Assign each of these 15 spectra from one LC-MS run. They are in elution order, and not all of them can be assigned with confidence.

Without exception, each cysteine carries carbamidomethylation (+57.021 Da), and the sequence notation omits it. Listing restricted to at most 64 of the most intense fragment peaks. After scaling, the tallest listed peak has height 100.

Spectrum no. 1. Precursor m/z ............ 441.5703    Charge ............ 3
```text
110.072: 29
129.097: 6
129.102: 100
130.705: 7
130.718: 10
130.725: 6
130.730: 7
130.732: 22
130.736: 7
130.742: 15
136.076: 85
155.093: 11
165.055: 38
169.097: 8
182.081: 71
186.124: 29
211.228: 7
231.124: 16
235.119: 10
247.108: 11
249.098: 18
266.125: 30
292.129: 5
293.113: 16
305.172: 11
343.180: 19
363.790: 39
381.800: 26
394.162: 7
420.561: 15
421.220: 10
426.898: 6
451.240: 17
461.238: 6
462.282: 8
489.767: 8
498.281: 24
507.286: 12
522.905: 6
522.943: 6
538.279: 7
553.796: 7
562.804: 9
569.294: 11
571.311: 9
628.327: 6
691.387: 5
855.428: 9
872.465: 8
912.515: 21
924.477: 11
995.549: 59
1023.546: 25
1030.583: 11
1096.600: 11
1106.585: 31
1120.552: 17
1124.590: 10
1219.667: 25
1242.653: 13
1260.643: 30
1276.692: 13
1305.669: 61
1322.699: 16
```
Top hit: GKHQPHKVTQY
Chance of being right: 0.99
Precursor error: -0.0 ppm | Cleavages seen: 6 of 10
Peak assignments: 182.08 y1, 872.47 y7, 569.29 y9²⁺, 186.12 b2, 451.24 b4, 343.18 b6²⁺, 912.52 b8, 507.29 b9²⁺, 571.31 b10²⁺, 292.13 y2-H2O, 293.11 y2-NH3, 394.16 y3-NH3, 855.43 y7-NH3, 1120.55 y9-NH3, 169.10 b2-NH3, 305.17 b3-H2O, 995.55 b9-H2O, 498.28 b9-H2O²⁺, 1124.59 b10-NH3, 562.80 b10-NH3²⁺, 1322.70 p, 462.28 int PHKV, 691.39 int PHKVTQ, 110.07 imm H, 136.08 imm Y

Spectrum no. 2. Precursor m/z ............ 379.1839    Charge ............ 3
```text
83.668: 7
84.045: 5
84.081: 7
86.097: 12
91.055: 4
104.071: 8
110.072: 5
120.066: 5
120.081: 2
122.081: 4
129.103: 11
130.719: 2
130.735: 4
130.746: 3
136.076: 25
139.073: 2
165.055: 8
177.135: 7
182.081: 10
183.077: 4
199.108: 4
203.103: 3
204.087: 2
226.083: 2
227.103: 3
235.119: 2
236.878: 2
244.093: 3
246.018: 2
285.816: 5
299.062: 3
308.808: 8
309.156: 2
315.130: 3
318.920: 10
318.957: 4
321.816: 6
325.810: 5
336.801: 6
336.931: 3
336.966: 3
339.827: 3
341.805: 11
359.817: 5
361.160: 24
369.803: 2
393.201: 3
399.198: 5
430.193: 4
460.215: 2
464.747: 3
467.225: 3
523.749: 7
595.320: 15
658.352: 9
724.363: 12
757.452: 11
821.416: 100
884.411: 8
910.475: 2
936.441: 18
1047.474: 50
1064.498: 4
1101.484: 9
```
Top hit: AQDPEKREY
Chance of being right: 0.99
Precursor error: -0.6 ppm | Cleavages seen: 7 of 8 | Organism: Homo sapiens
Peak assignments: 182.08 y1, 467.23 y3, 595.32 y4, 724.36 y5, 821.42 y6, 936.44 y7, 1064.50 y8, 315.13 b3, 460.22 y7-NH3²⁺, 1047.47 y8-NH3, 523.75 y8-H2O²⁺, 183.08 b2-NH3, 199.11 int PE-CO, 227.10 int PE, 244.09 int QD, 84.05 imm E-H2O, 84.08 imm K-NH3, 136.08 imm Y

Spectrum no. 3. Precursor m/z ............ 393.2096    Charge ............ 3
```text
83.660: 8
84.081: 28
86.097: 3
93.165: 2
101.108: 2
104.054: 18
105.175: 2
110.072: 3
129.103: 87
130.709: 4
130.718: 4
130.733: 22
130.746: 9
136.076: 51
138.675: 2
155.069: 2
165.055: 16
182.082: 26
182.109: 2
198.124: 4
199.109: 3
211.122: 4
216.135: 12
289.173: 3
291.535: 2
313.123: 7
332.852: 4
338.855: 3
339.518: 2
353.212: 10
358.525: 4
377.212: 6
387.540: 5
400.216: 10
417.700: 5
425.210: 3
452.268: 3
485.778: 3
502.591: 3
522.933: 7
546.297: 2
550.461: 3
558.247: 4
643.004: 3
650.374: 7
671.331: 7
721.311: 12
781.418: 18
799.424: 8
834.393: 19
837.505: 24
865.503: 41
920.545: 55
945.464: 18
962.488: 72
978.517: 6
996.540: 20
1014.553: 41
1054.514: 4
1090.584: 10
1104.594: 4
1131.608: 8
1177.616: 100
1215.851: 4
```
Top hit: SKKIDRHMY
Chance of being right: 0.99
Precursor error: -0.3 ppm | Cleavages seen: 6 of 8 | Organism: Homo sapiens
Peak assignments: 182.08 y1, 313.12 y2, 721.31 y5, 834.39 y6, 417.70 y6²⁺, 962.49 y7, 1090.58 y8, 216.14 b2, 865.50 b7, 996.54 b8, 945.46 y7-NH3, 198.12 b2-H2O, 199.11 b2-NH3, 837.51 a7, 387.54 p-NH3³⁺, 1177.62 p, 425.21 int RHM, 84.08 imm K-NH3, 86.10 imm L/I, 101.11 imm K, 104.05 imm M, 110.07 imm H, 136.08 imm Y

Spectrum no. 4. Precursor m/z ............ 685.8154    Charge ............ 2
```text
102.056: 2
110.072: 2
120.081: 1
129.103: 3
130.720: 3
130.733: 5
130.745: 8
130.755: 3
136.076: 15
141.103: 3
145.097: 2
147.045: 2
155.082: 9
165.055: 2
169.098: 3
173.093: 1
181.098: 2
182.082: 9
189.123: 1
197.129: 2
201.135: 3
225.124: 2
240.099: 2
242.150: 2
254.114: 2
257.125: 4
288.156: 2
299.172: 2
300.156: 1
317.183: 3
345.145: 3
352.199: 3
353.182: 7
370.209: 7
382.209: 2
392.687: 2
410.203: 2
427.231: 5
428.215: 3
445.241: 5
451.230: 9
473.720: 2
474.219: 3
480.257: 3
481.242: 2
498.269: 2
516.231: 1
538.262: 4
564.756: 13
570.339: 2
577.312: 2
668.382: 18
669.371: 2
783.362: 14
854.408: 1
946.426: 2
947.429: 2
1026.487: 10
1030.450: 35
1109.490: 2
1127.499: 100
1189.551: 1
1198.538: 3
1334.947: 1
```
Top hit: ATAPPERTSDYY
Chance of being right: 0.90
Precursor error: +0.9 ppm | Cleavages seen: 5 of 11 | Organism: Homo sapiens
Peak assignments: 182.08 y1, 345.15 y2, 1030.45 y8, 1127.50 y9, 1198.54 y10, 173.09 b2, 1026.49 b10, 1189.55 b11, 1109.49 y9-H2O, 155.08 b2-H2O, 145.10 a2, 141.10 int AP-CO, 169.10 int AP, 480.26 int PPER, 102.06 imm E, 136.08 imm Y

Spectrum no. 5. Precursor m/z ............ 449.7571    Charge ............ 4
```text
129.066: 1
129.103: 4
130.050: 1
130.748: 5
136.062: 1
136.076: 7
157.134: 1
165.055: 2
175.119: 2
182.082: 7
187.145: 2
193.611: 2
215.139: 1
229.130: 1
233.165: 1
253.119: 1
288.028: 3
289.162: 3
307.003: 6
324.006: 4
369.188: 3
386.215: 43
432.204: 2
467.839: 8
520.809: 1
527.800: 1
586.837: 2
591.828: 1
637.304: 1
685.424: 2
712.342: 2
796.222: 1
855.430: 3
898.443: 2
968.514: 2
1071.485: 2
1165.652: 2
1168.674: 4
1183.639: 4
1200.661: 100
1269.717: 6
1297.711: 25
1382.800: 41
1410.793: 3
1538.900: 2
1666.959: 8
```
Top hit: (ac)-SQFKRQRINPLPGGR
Chance of being right: 0.99
Precursor error: +1.5 ppm | Cleavages seen: 7 of 14 | Organism: Homo sapiens
Peak assignments: 175.12 y1, 289.16 y3, 386.22 y4, 193.61 y4²⁺, 1538.90 y13, 1666.96 y14, 130.05 b1, 1200.66 b9, 1297.71 b10, 1410.79 b11, 369.19 y4-NH3, 1183.64 b9-NH3, 591.83 b9-H2O²⁺, 1269.72 a10, 1382.80 a11

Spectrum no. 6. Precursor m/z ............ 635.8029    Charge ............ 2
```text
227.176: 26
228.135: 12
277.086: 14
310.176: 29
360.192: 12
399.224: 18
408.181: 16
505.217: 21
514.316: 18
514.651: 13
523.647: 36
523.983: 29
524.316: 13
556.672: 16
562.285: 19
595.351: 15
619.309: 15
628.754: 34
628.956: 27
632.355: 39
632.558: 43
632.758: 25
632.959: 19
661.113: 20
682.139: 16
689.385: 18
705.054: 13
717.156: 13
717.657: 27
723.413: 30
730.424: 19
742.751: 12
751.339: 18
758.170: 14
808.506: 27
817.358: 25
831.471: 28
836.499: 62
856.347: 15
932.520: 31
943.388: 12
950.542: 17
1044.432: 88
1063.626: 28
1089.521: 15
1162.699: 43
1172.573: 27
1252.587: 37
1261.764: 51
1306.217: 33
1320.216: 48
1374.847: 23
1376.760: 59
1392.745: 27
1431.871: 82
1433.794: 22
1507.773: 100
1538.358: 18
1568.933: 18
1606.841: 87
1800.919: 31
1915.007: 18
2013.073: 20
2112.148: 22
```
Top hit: LLTSDDMKNAY
Chance of being right: 0.90
Precursor error: +0.1 ppm | Cleavages seen: 4 of 10 | Organism: Homo sapiens
Peak assignments: 856.35 y7, 943.39 y8, 1044.43 y9, 227.18 b2, 1089.52 b10

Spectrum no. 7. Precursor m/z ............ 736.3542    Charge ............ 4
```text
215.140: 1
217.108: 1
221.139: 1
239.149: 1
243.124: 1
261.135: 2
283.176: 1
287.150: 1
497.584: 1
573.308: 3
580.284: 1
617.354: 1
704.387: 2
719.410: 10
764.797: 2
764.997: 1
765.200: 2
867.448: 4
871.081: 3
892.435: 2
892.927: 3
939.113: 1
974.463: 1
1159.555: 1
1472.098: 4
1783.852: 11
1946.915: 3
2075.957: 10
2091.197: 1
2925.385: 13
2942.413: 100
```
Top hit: ERETPPRFAQHGTFEYEYSQRWK
Chance of being right: 0.60
Peak assignments: 617.35 y4, 704.39 y5, 867.45 y6, 1159.56 y8, 580.28 y8²⁺, 1783.85 b15, 892.44 b15²⁺, 1946.92 b16, 2075.96 b17, 2942.41 p

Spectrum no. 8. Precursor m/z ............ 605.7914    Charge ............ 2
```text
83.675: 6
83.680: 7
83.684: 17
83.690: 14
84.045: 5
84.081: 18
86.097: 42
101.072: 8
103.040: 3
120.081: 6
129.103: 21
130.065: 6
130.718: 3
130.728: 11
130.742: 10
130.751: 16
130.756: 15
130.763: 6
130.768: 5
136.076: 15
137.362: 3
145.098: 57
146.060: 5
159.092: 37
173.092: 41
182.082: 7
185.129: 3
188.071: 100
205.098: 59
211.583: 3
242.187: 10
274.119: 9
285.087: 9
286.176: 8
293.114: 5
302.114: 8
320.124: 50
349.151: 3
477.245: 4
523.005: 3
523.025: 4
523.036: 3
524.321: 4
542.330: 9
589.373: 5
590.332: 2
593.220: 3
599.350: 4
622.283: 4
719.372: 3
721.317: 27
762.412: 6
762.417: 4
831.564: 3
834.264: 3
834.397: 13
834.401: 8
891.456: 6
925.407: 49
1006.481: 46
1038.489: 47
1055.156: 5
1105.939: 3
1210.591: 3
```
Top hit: TAIKQGYEDW
Chance of being right: 0.99
Precursor error: +1.4 ppm | Cleavages seen: 7 of 9
Peak assignments: 205.10 y1, 320.12 y2, 925.41 y7, 1038.49 y8, 173.09 b2, 286.18 b3, 542.33 b5, 599.35 b6, 762.41 b7, 891.46 b8, 1006.48 b9, 302.11 y2-H2O, 524.32 b5-H2O, 145.10 a2, 185.13 int AI, 242.19 int IK, 293.11 int YE, 349.15 int QGY, 477.25 int KQGY, 84.05 imm E-H2O, 84.08 imm K-NH3, 86.10 imm L/I, 101.07 imm Q, 136.08 imm Y, 159.09 imm W

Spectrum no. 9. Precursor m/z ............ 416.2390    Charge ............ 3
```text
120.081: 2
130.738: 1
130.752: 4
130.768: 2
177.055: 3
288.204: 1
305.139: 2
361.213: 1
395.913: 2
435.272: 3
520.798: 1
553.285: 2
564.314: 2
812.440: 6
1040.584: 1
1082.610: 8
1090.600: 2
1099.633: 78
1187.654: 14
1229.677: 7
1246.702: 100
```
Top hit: RQREIEIRF
Chance of being right: 0.90
Precursor error: +0.8 ppm | Cleavages seen: 3 of 8 | Organism: Homo sapiens
Peak assignments: 435.27 y3, 564.31 y4, 1090.60 y8, 812.44 b6, 553.29 b4-NH3, 1246.70 p, 120.08 imm F

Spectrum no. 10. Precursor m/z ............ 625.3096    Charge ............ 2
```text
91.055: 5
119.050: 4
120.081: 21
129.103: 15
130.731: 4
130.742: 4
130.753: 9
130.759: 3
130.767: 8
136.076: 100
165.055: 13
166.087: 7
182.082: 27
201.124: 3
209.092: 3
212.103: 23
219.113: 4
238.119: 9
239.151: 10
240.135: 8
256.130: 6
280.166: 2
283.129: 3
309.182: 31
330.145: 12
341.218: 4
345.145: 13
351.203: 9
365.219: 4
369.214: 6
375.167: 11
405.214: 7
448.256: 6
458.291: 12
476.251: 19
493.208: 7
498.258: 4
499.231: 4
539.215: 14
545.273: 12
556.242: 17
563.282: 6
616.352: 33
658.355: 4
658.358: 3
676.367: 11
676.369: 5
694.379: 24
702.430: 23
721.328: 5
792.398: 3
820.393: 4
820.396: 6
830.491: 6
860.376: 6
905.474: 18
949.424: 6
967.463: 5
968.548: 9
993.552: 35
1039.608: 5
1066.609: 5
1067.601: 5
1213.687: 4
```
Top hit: EPVPASIPNYY
Chance of being right: 0.90
Precursor error: +1.6 ppm | Cleavages seen: 3 of 10 | Organism: Homo sapiens
Peak assignments: 182.08 y1, 345.15 y2, 556.24 y4, 694.38 b7, 905.47 b9, 539.22 y4-NH3, 209.09 b2-H2O, 405.21 b4-H2O, 476.25 b5-H2O, 563.28 b6-H2O, 676.37 b7-H2O, 238.12 int PAS-H2O, 256.13 int PAS, 365.22 int PVPA, 369.21 int PASI, 375.17 int PNY, 136.08 imm Y

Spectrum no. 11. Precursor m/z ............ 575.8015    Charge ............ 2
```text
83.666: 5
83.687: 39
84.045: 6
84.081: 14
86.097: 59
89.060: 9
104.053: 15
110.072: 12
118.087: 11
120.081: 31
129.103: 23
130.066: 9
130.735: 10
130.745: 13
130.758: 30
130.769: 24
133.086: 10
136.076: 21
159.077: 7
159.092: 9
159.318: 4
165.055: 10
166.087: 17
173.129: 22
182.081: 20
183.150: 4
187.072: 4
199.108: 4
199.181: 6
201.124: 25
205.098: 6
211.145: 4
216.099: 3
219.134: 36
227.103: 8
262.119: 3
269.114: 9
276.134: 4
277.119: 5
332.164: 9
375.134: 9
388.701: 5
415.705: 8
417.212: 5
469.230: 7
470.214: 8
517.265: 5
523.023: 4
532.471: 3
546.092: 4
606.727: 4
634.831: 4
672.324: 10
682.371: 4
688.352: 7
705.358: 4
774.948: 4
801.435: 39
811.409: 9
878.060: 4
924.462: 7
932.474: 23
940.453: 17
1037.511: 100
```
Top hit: LPEELVHAGW
Chance of being right: 0.90
Precursor error: +5.7 ppm | Cleavages seen: 7 of 9 | Organism: Homo sapiens
Peak assignments: 205.10 y1, 262.12 y2, 470.21 y4, 682.37 y6, 811.41 y7, 940.45 y8, 1037.51 y9, 211.15 b2, 469.23 b4, 183.15 a2, 705.36 int PEELVH, 84.05 imm E-H2O, 86.10 imm L/I, 110.07 imm H, 159.09 imm W

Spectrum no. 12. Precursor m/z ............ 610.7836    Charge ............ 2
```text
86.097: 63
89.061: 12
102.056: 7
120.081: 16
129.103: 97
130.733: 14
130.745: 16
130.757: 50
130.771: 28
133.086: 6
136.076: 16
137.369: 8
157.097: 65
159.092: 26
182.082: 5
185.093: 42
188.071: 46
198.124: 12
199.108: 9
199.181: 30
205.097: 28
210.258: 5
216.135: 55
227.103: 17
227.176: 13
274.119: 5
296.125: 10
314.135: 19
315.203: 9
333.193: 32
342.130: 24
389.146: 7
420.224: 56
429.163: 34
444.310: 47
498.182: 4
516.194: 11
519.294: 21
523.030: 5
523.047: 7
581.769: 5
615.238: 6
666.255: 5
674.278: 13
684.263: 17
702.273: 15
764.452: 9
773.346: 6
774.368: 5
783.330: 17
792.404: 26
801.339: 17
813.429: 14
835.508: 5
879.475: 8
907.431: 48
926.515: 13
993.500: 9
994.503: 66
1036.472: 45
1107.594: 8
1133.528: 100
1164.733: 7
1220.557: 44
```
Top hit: SPEDSWVSKW
Chance of being right: 0.99
Precursor error: +1.4 ppm | Cleavages seen: 9 of 9 | Organism: Homo sapiens
Peak assignments: 205.10 y1, 333.19 y2, 420.22 y3, 519.29 y4, 792.40 y6, 907.43 y7, 1036.47 y8, 1133.53 y9, 185.09 b2, 314.14 b3, 429.16 b4, 516.19 b5, 702.27 b6, 801.34 b7, 296.13 b3-H2O, 498.18 b5-H2O, 684.26 b6-H2O, 783.33 b7-H2O, 157.10 a2, 674.28 a6, 773.35 a7, 1220.56 p, 198.12 int SK-H2O, 199.11 int PE-CO, 216.14 int SK, 227.10 int PE, 274.12 int SW, 315.20 int VSK, 342.13 int PED, 389.15 int DSW, 615.24 int PEDSW, 102.06 imm E, 159.09 imm W

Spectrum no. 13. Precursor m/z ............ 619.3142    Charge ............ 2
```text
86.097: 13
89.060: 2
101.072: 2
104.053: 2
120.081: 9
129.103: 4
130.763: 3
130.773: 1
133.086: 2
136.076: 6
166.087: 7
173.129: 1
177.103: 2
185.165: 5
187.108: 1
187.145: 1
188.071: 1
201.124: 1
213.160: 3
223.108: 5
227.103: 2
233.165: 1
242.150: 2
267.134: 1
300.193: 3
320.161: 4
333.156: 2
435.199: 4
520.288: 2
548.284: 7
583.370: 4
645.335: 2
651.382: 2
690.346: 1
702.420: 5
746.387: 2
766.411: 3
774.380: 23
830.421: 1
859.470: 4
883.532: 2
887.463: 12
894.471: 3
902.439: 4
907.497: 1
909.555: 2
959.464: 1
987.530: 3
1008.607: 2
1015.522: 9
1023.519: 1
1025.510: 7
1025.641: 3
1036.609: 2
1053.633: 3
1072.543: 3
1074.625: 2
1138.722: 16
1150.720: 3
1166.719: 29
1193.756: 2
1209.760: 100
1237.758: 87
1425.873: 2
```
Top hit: YRDIPELQGF
Chance of being right: 0.99
Precursor error: -0.0 ppm | Cleavages seen: 7 of 9 | Organism: Homo sapiens
Peak assignments: 166.09 y1, 223.11 y2, 690.35 y6, 435.20 b3, 548.28 b4, 645.34 b5, 774.38 b6, 887.46 b7, 1015.52 b8, 1072.54 b9, 333.16 y3-H2O, 520.29 a4, 746.39 a6, 859.47 a7, 987.53 a8, 86.10 imm L/I, 101.07 imm Q, 120.08 imm F, 136.08 imm Y
Probably mixed in: VLMQDSRLYL/2 at m/z 619.33, with 213.16 b2, 651.38 y5, 766.41 y6, 830.42 b7, 894.47 y7, 1025.51 y8

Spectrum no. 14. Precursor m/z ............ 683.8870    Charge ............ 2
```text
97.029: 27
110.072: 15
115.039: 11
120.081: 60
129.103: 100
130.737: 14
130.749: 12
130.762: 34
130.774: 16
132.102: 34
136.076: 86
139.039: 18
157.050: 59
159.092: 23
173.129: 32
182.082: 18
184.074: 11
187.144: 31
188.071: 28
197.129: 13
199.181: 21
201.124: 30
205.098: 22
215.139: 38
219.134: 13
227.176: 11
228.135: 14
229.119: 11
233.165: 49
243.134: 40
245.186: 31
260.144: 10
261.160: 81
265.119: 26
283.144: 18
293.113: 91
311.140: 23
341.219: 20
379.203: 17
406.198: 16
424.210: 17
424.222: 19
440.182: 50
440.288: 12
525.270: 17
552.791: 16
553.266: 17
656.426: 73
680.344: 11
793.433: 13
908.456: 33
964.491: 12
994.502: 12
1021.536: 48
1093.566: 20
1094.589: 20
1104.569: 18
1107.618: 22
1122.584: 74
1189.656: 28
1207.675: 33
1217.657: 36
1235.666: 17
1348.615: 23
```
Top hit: KMYEKIDLTLL
Chance of being right: 0.99
Precursor error: +1.2 ppm | Cleavages seen: 7 of 10 | Organism: Homo sapiens
Peak assignments: 132.10 y1, 245.19 y2, 1107.62 y9, 260.14 b2, 680.34 b5, 793.43 b6, 908.46 b7, 1021.54 b8, 1122.58 b9, 1235.67 b10, 227.18 y2-H2O, 1104.57 b9-H2O, 552.79 b9-H2O²⁺, 1217.66 b10-H2O, 1094.59 a9, 1207.68 a10, 136.08 imm Y

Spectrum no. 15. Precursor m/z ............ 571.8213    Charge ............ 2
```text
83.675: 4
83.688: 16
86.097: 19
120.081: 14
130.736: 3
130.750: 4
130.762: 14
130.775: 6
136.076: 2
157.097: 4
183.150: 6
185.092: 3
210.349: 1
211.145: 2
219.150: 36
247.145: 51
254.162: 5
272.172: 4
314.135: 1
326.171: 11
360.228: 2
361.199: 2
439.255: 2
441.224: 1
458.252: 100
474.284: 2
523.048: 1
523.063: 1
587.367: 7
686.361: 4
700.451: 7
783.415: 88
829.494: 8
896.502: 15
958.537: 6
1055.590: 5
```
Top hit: FVIPLDPRW
Chance of being right: 0.99
Precursor error: -0.3 ppm | Cleavages seen: 5 of 8 | Organism: Homo sapiens
Peak assignments: 361.20 y2, 458.25 y3, 686.36 y5, 783.42 y6, 896.50 y7, 247.15 b2, 360.23 b3, 441.22 y3-NH3, 219.15 a2, 183.15 int IP-CO, 211.15 int IP, 254.16 int PR, 326.17 int PLD, 439.26 int IPLD, 86.10 imm L/I, 120.08 imm F

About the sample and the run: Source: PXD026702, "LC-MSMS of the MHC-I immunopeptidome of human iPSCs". The sample derives from Homo sapiens. The study profiles MHC class I-presented peptides of human induced pluripotent stem cells to find pluripotency-associated peptides that could serve as shared tumor-specific antigens. Three iPSC lines were analysed either untreated or after interferon gamma treatment to raise MHC-I levels, each in two technical injections. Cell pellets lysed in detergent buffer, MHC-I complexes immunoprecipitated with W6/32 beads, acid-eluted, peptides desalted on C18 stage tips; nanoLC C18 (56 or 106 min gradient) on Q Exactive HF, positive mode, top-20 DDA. There was no protease digestion in this experiment. Recorded on Q Exactive HF.